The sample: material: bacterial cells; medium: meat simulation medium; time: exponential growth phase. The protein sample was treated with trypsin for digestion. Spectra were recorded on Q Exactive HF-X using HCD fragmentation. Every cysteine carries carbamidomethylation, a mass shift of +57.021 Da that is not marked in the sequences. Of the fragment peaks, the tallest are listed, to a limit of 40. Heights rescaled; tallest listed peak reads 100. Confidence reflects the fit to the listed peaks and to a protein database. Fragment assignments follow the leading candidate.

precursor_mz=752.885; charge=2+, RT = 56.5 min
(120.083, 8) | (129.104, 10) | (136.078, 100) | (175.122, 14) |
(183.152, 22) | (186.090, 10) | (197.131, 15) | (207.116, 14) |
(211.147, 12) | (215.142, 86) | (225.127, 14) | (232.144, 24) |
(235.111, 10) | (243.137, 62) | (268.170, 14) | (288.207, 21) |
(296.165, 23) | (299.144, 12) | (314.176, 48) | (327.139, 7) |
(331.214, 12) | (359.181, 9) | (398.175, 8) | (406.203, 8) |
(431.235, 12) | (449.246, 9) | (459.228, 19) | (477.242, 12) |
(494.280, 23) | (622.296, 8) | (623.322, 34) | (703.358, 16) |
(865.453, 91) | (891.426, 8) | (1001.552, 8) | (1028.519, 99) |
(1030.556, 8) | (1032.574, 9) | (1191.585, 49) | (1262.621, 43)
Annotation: y1 = 175.122; y2 = 232.144; y3 = 331.214; y4 = 494.280; y5 = 623.322; y7 = 865.453; y8 = 1028.519; y9 = 1191.585; y10 = 1262.621; b2 = 243.137; b3 = 314.176; b4 = 477.242; b2-18 = 225.127; b3-18 = 296.165; b4-18 = 459.228; b5-18 = 622.296; a2 = 215.142; a4 = 449.246; internal-AY-28 = 207.116; internal-AY = 235.111; internal-YY-28 = 299.144; internal-YY = 327.139; internal-AYY = 398.175; internal-YLE = 406.203; Imm-Y = 136.078
First choice: ELAYYLEEYVGR - 90%
Mods: none; Calculated monoisotopic mass: 1503.7246 Da; Backbone bonds with an ion: 9 of 11; Source protein: Tryptophan synthase beta chain (trpB, A0A1D2K6U1); Measured neutral mass: 1503.755 Da